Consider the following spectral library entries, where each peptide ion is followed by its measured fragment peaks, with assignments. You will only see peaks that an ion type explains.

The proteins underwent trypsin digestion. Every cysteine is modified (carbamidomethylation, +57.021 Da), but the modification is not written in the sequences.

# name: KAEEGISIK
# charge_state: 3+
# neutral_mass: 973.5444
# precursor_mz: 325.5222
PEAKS
147.113 Th / 100 y1,
347.229 Th / 88 y3,
129.102 Th / 75 y1-H2O,
173.128 Th / 74 int. IS-CO,
130.086 Th / 60 y1-NH3,
497.235 Th / 32 b5-H2O,
515.245 Th / 29 b5,
143.118 Th / 21 int. GI-CO,
260.197 Th / 19 y2,
200.139 Th / 17 b2,
329.181 Th / 16 b3,
201.123 Th / 14 int. IS,
102.055 Th / 14 E immonium,
517.336 Th / 10 y5,
311.171 Th / 9 b3-H2O,
183.113 Th / 8 b2-NH3,
460.312 Th / 8 y4,
171.113 Th / 8 int. GI,
174.118 Th / 7 y3²⁺,
458.225 Th / 6 b4
Reliability: very strong, 99%